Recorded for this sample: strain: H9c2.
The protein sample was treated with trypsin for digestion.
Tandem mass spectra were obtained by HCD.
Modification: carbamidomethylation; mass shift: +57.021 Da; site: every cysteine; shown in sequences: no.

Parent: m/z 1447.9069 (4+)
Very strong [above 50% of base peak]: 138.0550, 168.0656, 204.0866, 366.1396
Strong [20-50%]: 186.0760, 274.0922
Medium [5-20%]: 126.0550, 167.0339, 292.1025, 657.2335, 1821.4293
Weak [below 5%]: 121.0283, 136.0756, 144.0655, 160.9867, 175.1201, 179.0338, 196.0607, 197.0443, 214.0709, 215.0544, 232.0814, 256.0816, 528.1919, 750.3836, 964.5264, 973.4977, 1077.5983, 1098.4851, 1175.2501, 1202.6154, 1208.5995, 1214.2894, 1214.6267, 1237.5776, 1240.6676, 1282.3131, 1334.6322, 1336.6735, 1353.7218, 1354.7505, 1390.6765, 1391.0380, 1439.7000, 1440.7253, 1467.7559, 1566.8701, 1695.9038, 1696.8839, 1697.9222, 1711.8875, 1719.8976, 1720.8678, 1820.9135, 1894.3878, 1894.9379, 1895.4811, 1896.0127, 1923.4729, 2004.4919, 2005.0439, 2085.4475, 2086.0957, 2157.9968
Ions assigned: none made
Proposed sequence: no confident match
Observed mass: 5787.598 Da